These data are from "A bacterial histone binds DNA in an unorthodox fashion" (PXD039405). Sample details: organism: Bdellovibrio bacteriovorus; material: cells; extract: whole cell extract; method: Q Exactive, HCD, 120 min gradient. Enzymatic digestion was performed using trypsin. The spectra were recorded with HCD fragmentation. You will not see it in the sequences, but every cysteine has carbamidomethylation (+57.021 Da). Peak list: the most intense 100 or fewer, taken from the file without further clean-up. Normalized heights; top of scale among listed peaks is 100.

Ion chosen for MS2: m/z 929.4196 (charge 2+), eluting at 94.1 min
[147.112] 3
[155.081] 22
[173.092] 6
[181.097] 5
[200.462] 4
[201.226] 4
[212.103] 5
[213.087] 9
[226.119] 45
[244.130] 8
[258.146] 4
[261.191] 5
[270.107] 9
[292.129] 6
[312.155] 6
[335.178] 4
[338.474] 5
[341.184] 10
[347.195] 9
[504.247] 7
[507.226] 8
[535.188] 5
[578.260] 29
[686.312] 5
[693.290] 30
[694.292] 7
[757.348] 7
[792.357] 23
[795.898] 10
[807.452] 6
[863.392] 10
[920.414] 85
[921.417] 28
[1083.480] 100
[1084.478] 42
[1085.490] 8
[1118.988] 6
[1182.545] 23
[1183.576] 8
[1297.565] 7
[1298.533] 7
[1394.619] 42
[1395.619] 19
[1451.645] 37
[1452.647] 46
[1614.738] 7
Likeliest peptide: ATAYGPDVYGAVDACAEK [very high, 99%]
Modified residues: only the fixed ones
Mass error: -0.2 ppm
Cleavages seen: 15 of 17
Source protein: Ribosome-associated protein Y (PSrp-1, Q6MPK4)
Residues: 63-80
Protein's organism: Bdellovibrio bacteriovorus
Precursor neutral mass: 1856.825 Da
Stretches of unproven order: A1-T2, A16-E17
Labelled peaks: y1 +K (147.112) | y3 +AE (347.195) | y4 +C (507.226) | y5 +A (578.260) | y6 +D (693.290) | y7 +V (792.357) | y8 +A (863.392) | y9 +G (920.414) | y10 +Y (1083.480) | y11 +V (1182.545) | y12 +D (1297.565) | y13 +P (1394.619) | y14 +G (1451.645) | y15 +Y (1614.738) | b2 +AT (173.092) | b3 +A (244.130) | y2-H2O (258.146) | b2-H2O (155.081) | b3-H2O (226.119) | b8-H2O (757.348) | internal PD (213.087) | internal GPD (270.107) | internal AYG (292.129) | internal PDV (312.155) | y6 13C (694.292) | y9 13C (921.417) | y10 13C (1084.478) | y10 13C2 (1085.490) | y13 13C (1395.619) | y14 13C (1452.647)